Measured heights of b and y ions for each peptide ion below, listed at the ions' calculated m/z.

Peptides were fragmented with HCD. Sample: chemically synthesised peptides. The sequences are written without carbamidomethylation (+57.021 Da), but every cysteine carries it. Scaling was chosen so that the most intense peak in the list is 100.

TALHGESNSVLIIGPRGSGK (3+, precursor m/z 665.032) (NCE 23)
555.283 50 b11^2+
611.825 50 b12^2+
658.363 100 y7
771.447 100 y8
785.931 100 y16^2+
854.460 50 y17^2+

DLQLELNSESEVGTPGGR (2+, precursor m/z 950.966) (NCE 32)
175.119 8 y1
229.118 26 b2
232.140 2 y2
289.162 3 y3
357.177 55 b3
386.215 100 y4
470.261 20 b4
487.262 14 y5
544.284 44 y6
599.304 25 b5
643.352 21 y7
712.388 10 b6
772.395 9 y8
859.427 29 y9
988.469 16 y10
1075.501 24 y11
1189.544 40 y12
1302.628 38 y13
1414.670 7 b13
1431.671 25 y14
1544.755 11 y15

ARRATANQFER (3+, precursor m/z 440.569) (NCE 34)
175.119 83 y1
192.627 23 b3^2+
226.119 8 y3^2+
228.146 8 b2
304.162 38 y2
371.209 34 b7^2+
435.239 100 b8^2+
451.230 60 y3
508.773 37 b9^2+
546.781 14 y9^2+
573.294 44 b10^2+
579.289 38 y4
693.331 25 y5
865.416 9 y7
936.453 9 y8

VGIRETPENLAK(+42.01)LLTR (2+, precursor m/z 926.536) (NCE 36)
175.119 42 y1
276.167 10 y2
426.282 23 b4
498.759 8 b9^2+
502.335 9 y4
598.854 8 y10^2+
656.373 12 b6
672.440 7 y5
743.477 23 y6
791.949 9 y13^2+
882.468 22 b8
970.604 31 y8
996.511 12 b9
1180.632 31 b11
1196.700 100 y10
1297.747 27 y11
1350.738 29 b12
1426.790 27 y12
1463.822 7 b13

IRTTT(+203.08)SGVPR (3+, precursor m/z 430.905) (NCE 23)
175.119 41 y1
270.192 30 b2
272.172 89 y2
428.262 100 y4
515.294 43 y5
819.421 55 y6

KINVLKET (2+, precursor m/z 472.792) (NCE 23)
120.066 13 y1
242.186 15 b2
249.108 13 y2
356.229 3 b3
377.203 17 y3
413.263 100 b7^2+
455.298 15 b4
490.287 14 y4
568.382 24 b5
589.356 5 y5
696.477 23 b6
703.398 29 y6
816.483 20 y7
825.519 6 b7

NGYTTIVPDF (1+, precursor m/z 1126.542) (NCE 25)
172.072 1 b2
335.135 21 b3
378.166 58 y3
436.183 22 b4
477.234 58 y4
537.230 22 b5
590.318 3 y5
650.314 81 b6
691.366 3 y6
749.383 100 b7
846.436 4 b8

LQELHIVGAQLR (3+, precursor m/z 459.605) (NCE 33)
175.119 11 y1
242.150 13 b2
288.203 3 y2
311.171 6 b5^2+
371.193 8 b3
416.262 4 y3
447.269 32 y8^2+
484.277 2 b4
487.299 7 y4
503.811 6 y9^2+
544.320 74 y5
568.333 8 y10^2+
621.336 16 b5
632.362 9 y11^2+
643.389 100 y6
734.420 3 b6
756.473 55 y7
893.532 16 y8
1006.616 5 y9

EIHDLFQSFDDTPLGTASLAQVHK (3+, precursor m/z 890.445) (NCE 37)
147.113 19 y1
284.172 92 y2
378.190 3 b6^2+
380.193 47 b3
383.240 31 y3
427.248 4 y8^2+
495.220 100 b4
506.283 5 y10^2+
511.299 26 y4
562.825 3 y11^2+
582.336 54 y5
608.304 94 b5
611.351 16 y12^2+
695.420 25 y6
724.820 6 b12^2+
755.372 63 b6
782.452 50 y7
853.489 36 y8
858.399 3 b15^2+
883.431 46 b7
954.537 20 y9
970.463 27 b8
1011.558 87 y10
1117.531 5 b9
1124.642 24 y11
1221.695 50 y12
1232.558 9 b10
1347.585 14 b11
1437.770 3 y14
1448.633 9 b12

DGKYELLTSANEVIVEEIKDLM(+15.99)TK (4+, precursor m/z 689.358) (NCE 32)
147.113 7 y1
248.160 8 y2
301.151 5 b3
353.674 3 b6^2+
376.205 2 y6^2+
395.196 8 y3
410.216 6 b7^2+
432.747 3 y7^2+
460.740 12 b8^2+
464.214 5 b4
497.268 2 y8^2+
508.280 16 y4
561.789 11 y9^2+
593.257 26 b5
611.323 32 y10^2+
612.320 7 y16^3+
623.307 15 y5
661.317 9 b12^2+
667.865 53 y11^2+
706.341 100 b6
711.376 1 b19^3+
717.400 45 y12^2+
751.402 17 y6
781.921 23 y13^2+
787.413 3 b21^3+
819.425 39 b7
838.942 39 y14^2+
864.486 12 y7
874.461 21 y15^2+
880.466 2 y23^3+
917.977 22 y16^2+
920.472 8 b8
968.501 24 y17^2+
993.529 13 y8
1007.504 4 b9
1066.560 2 b19^2+
1078.542 3 b10
1122.571 23 y9
1221.640 27 y10
1334.724 17 y11
1433.792 3 y12

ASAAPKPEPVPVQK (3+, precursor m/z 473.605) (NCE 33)
147.113 10 y1
159.076 49 b2
230.114 16 b3
236.150 11 y4^2+
275.171 20 y2
301.151 7 b4
334.211 4 y6^2+
374.240 5 y3
376.701 1 b8^2+
425.227 1 b9^2+
447.258 16 y8^2+
471.293 100 y4
511.306 12 y9^2+
523.287 6 b11^2+
559.832 31 y10^2+
570.361 3 y5
595.351 22 y11^2+
630.869 29 y12^2+
667.414 37 y6
674.385 17 y13^2+
752.394 17 b8
796.456 3 y7
893.509 80 y8
948.515 1 b10
1021.604 5 y9
1118.657 5 y10

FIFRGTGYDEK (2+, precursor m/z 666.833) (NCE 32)
147.113 33 y1
261.160 9 b2
276.155 47 y2
391.182 9 y3
529.259 3 b9^2+
536.757 4 y9^2+
564.329 6 b4
593.299 5 y10^2+
611.267 3 y5
722.398 4 b6
769.336 5 y7
779.420 7 b7
925.437 3 y8
942.483 12 b8
1057.510 100 b9
1072.506 13 y9
1185.590 2 y10
1186.553 24 b10